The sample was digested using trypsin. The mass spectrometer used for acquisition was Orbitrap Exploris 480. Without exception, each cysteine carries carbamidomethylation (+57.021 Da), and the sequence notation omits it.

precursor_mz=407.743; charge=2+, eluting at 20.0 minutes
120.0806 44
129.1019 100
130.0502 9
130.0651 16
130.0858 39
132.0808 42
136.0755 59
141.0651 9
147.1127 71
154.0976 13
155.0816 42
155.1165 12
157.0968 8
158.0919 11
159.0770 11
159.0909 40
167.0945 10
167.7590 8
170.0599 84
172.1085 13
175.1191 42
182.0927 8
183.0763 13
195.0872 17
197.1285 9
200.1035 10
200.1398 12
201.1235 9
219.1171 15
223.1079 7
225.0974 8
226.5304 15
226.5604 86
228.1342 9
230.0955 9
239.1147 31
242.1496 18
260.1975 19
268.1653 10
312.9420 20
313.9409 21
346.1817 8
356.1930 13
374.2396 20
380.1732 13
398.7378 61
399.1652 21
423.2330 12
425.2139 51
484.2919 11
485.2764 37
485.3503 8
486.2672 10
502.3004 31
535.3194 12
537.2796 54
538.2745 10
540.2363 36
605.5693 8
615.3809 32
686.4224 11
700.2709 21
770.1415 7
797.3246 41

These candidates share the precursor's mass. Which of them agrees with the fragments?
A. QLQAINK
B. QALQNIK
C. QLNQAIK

The answer is B. Matched fragment ions of the b and y series: 4 for A, 7 for B and 5 for C.

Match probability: 99%
Assigned peaks:
- y1-H2O, 129.1019
- y1-NH3, 130.0858
- y1, 147.1127
- a2, 172.1085
- b2-H2O, 182.0927
- b2-NH3, 183.0763
- b2, 200.1035
- y2, 260.1975
- int. LQN, 356.1930
- y3, 374.2396
- prec-H2O++, 398.7378
- b4-H2O, 423.2330
- y4-H2O, 484.2919
- y4-NH3, 485.2764
- y4, 502.3004
- b5-H2O, 537.2796
- y5, 615.3809
- y6, 686.4224